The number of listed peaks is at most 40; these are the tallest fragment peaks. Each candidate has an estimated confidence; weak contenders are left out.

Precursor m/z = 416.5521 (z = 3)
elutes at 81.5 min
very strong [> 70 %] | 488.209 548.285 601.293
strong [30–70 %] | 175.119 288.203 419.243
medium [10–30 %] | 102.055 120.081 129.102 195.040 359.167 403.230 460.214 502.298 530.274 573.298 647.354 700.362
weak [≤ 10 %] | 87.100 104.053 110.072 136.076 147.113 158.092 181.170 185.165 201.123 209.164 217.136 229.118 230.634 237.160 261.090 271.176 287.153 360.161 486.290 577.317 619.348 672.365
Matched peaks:
  175.119 y1
  288.203 y2
  419.243 y3
  548.285 y4
  647.354 y5
  359.167 b3
  488.209 b4
  601.293 b5
  700.362 b6
  158.092 y1-NH3
  271.176 y2-NH3
  530.274 y4-H2O
  460.214 a4
  573.298 a5
  672.365 a6
  201.123 internal VE-CO
  229.118 internal VE
  261.090 internal EM
  360.161 internal VEM
  102.055 immonium E
  104.053 immonium M
Putative peptide: SRDEIVEMIR (confidence 99%)
Modified residues: none
Precursor error: +0.4 ppm
Explained intensity: 75%
Observed mass: 1246.634 Da
Order not shown by the fragments: S1-D3

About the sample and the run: This sample is of Mus musculus origin. The study asks whether activated Gαo directly binds effector proteins in the brain. Gαo complexes were immunopurified from mouse brain lysates pretreated with GDP or GTPγS, with control IgG immunoprecipitations as negative controls, in triplicate, and analysed by LC-MS/MS to find proteins enriched with active Gαo. Recorded for this sample: material: whole brain lysate immunoprecipitate; treatment: control IgG IP; extract: gel plug in-gel tryptic digest. Digest: trypsin. MS2 spectra: HCD, acquired on Q Exactive Plus.